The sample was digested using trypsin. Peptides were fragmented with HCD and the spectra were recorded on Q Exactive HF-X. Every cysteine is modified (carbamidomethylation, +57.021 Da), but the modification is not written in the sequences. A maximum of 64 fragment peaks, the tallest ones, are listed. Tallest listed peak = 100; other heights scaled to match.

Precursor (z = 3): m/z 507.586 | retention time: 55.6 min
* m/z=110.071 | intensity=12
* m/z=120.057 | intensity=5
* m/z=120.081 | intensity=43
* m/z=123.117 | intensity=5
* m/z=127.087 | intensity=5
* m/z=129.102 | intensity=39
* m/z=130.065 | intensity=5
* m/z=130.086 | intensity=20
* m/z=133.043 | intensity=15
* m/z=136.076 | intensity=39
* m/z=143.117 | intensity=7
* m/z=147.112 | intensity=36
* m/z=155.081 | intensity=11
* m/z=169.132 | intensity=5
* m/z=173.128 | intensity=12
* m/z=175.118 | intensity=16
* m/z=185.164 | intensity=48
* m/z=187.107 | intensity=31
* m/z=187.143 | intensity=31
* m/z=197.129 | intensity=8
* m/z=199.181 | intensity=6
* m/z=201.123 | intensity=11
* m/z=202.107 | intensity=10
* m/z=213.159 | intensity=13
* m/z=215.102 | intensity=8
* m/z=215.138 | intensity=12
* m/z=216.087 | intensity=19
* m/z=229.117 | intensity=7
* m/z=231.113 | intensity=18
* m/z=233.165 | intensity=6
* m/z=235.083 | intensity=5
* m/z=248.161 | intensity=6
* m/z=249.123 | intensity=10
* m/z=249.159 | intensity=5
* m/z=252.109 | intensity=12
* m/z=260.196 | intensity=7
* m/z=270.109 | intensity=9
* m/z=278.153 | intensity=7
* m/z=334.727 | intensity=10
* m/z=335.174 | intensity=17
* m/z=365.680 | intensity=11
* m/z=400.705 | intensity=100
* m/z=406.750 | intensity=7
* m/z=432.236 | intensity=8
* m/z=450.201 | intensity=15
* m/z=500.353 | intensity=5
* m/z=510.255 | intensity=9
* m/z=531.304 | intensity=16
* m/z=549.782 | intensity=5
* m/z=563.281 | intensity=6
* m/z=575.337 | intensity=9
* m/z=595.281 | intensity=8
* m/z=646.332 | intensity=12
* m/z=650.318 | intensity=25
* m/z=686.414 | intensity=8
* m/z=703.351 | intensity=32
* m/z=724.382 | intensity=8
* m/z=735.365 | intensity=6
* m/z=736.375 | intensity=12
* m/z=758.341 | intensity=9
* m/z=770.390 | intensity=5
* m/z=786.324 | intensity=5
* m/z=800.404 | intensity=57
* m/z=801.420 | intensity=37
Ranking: none found
Precursor neutral mass: 1519.736 Da